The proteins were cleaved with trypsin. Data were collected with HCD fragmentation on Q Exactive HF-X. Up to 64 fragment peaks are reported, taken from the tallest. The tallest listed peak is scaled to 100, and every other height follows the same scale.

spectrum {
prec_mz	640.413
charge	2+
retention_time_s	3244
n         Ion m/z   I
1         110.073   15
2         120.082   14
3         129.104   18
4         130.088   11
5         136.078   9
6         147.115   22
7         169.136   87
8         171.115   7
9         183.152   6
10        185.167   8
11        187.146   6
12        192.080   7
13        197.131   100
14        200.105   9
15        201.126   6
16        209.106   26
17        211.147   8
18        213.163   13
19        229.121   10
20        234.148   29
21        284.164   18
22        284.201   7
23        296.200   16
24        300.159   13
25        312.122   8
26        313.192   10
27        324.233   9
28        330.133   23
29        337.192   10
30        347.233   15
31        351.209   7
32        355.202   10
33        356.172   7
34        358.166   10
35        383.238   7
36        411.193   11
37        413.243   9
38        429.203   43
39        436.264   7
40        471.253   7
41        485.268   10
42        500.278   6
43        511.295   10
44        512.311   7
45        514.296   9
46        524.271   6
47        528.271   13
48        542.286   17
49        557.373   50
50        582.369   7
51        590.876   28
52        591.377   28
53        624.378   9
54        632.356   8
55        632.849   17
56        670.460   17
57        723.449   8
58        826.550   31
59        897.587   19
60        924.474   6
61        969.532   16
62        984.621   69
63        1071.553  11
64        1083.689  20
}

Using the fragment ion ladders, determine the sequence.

The neutral mass is 1278.811 Da for the 2+ precursor at m/z 640.413.

y ladder, starting at 19.018 for water plus a proton, read from the C-terminus:
y1 147.115: +128.097 = K
y2 234.148: +87.033 = S
y3 347.233: +113.085 = L/I
y5 557.373: +210.140 = a gap that fits L/I + P (order open)
y6 670.460: +113.087 = L/I
y(n) 826.550: +156.090 = a gap that fits R, or G + V (order open)
y(n) 897.587: +71.037 = A
y(n) 984.621: +87.034 = S
y(n) 1083.689: +99.068 = V
Final y -> MH+: 196.13 = a gap that fits P + V (order open)

b ladder, read from the N-terminal end, beginning with a proton (1.007):
b2 197.131: +196.124 = a gap that fits P + V (order open)
b3 296.200: +99.069 = V
b(n) 511.295: +215.095 = a gap that fits N + T, or Q + S (order open)
b(n) 723.449: +212.154 = a gap that fits L/I + V (order open)

From b 511.295, y 826.550 and the neutral mass: 57.02 = G
From b 511.295, y 670.460 and the neutral mass: 99.07 = V

Result: <gap 196.124>VSAGVL<gap 210.140>LSK, incomplete where a mass is shown. Each L may be isoleucine.

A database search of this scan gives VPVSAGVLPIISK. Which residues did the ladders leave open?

- VP: calculated 196.121, observed 196.124
- PI: calculated 210.137, observed 210.140
The whole peptide comes to 1278.791 Da, against 1278.811 measured.

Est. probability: 0.99
Annotation:
  129.104 y1-18
  130.088 y1-17
  147.115 y1
  169.136 a2
  183.152 int LP-28
  185.167 int VL-28
  197.131 b2
  201.126 int IS
  211.147 int LP
  213.163 int VL
  234.148 y2
  284.164 int PVS
  296.200 b3
  324.233 int LPI
  347.233 y3
  355.202 int PVSA
  436.264 b5-18
  511.295 b6
  557.373 y5
  590.876 y12(2+)
  591.377 y12(2+) 13C
  670.460 y6
  723.449 b8
  826.550 y8
  897.587 y9
  984.621 y10
  1083.689 y11